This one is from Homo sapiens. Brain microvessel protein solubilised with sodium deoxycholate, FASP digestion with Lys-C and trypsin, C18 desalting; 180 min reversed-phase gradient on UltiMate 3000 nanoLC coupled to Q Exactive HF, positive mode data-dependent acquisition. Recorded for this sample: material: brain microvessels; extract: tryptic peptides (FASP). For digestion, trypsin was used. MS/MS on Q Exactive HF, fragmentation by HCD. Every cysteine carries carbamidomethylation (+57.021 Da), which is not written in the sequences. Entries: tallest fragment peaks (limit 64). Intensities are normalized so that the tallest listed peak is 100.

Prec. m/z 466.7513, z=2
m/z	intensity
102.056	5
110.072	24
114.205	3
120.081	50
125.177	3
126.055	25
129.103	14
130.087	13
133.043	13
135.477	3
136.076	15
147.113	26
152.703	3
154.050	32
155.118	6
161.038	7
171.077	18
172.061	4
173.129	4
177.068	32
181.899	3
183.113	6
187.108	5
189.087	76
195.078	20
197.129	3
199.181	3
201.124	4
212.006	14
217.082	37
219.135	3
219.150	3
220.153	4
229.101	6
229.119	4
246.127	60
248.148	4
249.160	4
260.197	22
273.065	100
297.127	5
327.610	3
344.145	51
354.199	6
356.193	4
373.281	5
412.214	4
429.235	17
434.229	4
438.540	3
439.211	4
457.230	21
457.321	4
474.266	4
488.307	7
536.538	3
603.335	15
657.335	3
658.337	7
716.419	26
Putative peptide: SELDDIIK
Chance of being right: 99%
PTMs: none | Elemental formula: C40H69N9O16 | Explained intensity: 36% | Cleavages seen: 6 of 7 | From protein: Laminin subunit alpha-4 (LAMA4, Q16363) | Position in protein: 549-556 | Peptide ends: one end was not made by the enzyme
Fragment matches: 147.113 -> y1; 260.197 -> y2; 373.281 -> y3; 488.307 -> y4; 603.335 -> y5; 716.419 -> y6; 217.082 -> b2; 129.103 -> y1-H2O; 130.087 -> y1-NH3; 189.087 -> a2; 344.145 -> internal-LDD; 457.230 -> internal-LDDI; 102.056 -> imm(E)